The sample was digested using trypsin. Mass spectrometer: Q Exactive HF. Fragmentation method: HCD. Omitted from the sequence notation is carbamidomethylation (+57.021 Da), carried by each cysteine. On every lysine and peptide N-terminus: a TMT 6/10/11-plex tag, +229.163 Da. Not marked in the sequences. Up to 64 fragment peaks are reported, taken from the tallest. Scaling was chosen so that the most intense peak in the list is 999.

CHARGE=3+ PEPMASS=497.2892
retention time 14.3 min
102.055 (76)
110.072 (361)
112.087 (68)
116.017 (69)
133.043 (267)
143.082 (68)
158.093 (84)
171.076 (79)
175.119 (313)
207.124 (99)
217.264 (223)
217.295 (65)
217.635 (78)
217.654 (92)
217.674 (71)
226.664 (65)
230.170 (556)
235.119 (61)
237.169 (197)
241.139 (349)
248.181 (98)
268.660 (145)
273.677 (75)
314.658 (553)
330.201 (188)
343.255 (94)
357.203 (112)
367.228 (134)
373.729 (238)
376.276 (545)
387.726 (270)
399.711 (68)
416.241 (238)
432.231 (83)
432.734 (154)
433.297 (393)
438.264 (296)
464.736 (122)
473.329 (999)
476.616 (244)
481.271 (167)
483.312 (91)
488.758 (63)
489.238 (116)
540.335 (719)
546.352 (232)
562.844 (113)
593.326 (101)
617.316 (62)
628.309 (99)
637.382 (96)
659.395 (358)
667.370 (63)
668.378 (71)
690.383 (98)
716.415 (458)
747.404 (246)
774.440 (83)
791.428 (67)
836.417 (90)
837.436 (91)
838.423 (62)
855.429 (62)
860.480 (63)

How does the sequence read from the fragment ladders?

Precursor m/z = 497.2892, charge = 3+, neutral mass = 1488.846 Da.

The y ladder begins at 19.018 (water plus a proton) and is read from the C-terminus:
y1 376.276: +357.258 = K(+229.16)
y2 433.297: +57.021 = G
y3 546.352: +113.055 = P(+15.99)
y4 659.395: +113.043 = P(+15.99)
y5 716.415: +57.020 = G
Remainder from the last y ion to MH+: 773.44 = an open gap

b series read N-terminus first; origin at a proton (1.007):
b(n) 483.312: +482.305 = a gap that may be P + R, after taking off the terminal +229.16 (this step gives no order)
b(n) 540.335: +57.023 = G
b(n) 637.382: +97.047 = P
b(n) 774.440: +137.058 = H

Result: [482.305 Da]GPHGP[+15.9949]P[+15.9949]GK, incomplete where a mass is shown.

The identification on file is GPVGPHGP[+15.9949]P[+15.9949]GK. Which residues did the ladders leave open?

482.305 = [+229.1629]-GPV (calculated 482.306)
Whole peptide: calculated 1488.845 Da, measured 1488.846.

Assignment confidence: highly likely, 90%
Fragment annotation: 376.276 (y1 +K), 433.297 (y2 +G), 546.352 (y3 +P[+15.9949]), 273.677 (y3²⁺), 659.395 (y4 +P[+15.9949]), 330.201 (y4²⁺), 716.415 (y5 +G), 483.312 (b3 +GPV), 540.335 (b4 +G), 637.382 (b5 +P), 774.440 (b6 +H), 387.726 (b6²⁺), 416.241 (b7²⁺ +G), 110.072 (immonium H), 230.170 (intact tag)